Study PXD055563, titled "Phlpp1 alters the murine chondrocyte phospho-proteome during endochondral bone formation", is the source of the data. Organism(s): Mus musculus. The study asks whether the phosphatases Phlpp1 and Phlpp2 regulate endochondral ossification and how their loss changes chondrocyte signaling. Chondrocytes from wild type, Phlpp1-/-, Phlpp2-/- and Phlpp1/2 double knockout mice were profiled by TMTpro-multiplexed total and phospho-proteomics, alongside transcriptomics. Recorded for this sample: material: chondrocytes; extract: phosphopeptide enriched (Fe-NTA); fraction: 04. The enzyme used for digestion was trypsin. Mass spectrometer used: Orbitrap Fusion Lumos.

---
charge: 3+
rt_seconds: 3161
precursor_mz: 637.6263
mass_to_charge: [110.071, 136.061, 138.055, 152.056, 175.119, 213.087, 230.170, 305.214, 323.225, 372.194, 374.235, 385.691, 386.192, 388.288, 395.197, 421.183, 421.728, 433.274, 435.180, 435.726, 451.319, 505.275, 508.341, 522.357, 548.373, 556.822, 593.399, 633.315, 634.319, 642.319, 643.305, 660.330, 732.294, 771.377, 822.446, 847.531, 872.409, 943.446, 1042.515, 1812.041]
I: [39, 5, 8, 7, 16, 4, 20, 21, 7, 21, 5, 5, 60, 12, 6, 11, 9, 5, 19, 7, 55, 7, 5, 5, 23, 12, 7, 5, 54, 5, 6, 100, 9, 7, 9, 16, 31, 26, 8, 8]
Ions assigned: 110.071 [immonium H], 175.119 [y1], 213.087 [int PD], 305.214 [intact tag], 386.192 [b4-H3PO4²⁺], 435.180 [b4²⁺], 435.726 [b5-H3PO4²⁺], 505.275 [b2-H3PO4], 634.319 [b3-H3PO4], 642.319 [y6-H2O], 643.305 [y6-NH3], 660.330 [y6], 732.294 [b3], 771.377 [b4-H3PO4], 872.409 [y8], 943.446 [y9], 1042.515 [y10]
Candidate: (+304.21)-S(+79.97)MEHVAPDPTGTER (0.99)
PTMs: a TMTpro tag on the N-terminus and phosphorylation on S1 | Chemical formula: C70[13C]7H125N20[15N]2O30PS | Calculated monoisotopic mass: 1909.8566 Da | Precursor error: +0.3 ppm | Explained intensity: 61% | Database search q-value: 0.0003 | Neutral mass: 1909.857 Da | Order not shown by the fragments: S1-E3, P7-D8, P9-E13